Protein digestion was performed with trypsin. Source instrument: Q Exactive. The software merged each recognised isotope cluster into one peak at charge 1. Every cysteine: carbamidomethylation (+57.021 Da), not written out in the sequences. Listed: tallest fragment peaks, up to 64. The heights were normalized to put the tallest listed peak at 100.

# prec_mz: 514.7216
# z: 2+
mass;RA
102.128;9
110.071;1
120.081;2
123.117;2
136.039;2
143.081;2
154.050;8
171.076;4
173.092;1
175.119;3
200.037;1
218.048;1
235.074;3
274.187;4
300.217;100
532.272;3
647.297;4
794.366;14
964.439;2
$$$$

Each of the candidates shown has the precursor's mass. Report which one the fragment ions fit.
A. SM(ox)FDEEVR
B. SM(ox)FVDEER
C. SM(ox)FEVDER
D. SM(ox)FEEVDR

Answer: A (SM(ox)FDEEVR).

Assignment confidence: very high, 99%
Peak assignments:
imm. F	120.081
b2-CH4SO	171.076
y1	175.119
b2	235.074
y2	274.187
y4	532.272
y5	647.297
y6	794.366